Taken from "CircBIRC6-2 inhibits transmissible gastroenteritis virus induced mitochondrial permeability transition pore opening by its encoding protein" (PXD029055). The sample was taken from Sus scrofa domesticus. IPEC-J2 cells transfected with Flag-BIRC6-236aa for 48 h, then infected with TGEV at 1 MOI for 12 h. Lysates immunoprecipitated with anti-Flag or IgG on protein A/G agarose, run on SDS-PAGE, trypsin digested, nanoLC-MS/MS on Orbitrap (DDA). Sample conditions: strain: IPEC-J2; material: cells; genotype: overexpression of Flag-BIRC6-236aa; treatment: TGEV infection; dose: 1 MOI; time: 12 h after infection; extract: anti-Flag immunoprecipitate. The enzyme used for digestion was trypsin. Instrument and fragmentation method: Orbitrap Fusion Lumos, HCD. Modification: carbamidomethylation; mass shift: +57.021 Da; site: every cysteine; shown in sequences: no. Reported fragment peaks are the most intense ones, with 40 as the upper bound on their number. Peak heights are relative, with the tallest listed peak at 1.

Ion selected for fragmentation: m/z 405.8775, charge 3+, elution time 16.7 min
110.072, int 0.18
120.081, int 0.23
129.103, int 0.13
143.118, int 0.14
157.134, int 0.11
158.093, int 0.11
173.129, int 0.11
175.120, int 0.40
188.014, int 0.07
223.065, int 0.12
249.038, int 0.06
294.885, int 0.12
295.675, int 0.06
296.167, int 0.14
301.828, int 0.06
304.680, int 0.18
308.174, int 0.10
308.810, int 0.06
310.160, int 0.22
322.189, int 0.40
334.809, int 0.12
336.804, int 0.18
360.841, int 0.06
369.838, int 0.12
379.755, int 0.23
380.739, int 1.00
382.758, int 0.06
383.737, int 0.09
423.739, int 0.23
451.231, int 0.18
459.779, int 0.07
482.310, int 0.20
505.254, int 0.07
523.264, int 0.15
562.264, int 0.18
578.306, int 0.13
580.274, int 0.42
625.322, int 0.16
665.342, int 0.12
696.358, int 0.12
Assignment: GLHQSIEEFR
Probability: 99%
Modifications: none | Elemental formula: C53H82N16O17 | Precursor mass error: +5.2 ppm | Bond coverage: 6 of 9 | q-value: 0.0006
Identified fragments:
110.072, int 0.18 (Imm-H)
120.081, int 0.23 (Imm-F)
129.103, int 0.13 (?)
143.118, int 0.14 (a2)
157.134, int 0.11 (?)
158.093, int 0.11 (y1-17)
173.129, int 0.11 (?)
175.120, int 0.40 (y1)
188.014, int 0.07 (?)
223.065, int 0.12 (?)
249.038, int 0.06 (?)
294.885, int 0.12 (?)
295.675, int 0.06 (?)
296.167, int 0.14 (?)
301.828, int 0.06 (?)
304.680, int 0.18 (?)
308.174, int 0.10 (b3)
308.810, int 0.06 (?)
310.160, int 0.22 (?)
322.189, int 0.40 (y2)
334.809, int 0.12 (?)
336.804, int 0.18 (?)
360.841, int 0.06 (?)
369.838, int 0.12 (?)
379.755, int 0.23 (?)
380.739, int 1.00 (?)
382.758, int 0.06 (?)
383.737, int 0.09 (?)
423.739, int 0.23 (?)
451.231, int 0.18 (y3)
459.779, int 0.07 (?)
482.310, int 0.20 (?)
505.254, int 0.07 (b5-18)
523.264, int 0.15 (b5)
562.264, int 0.18 (y4-18)
578.306, int 0.13 (?)
580.274, int 0.42 (y4)
625.322, int 0.16 (?)
665.342, int 0.12 (?)
696.358, int 0.12 (?)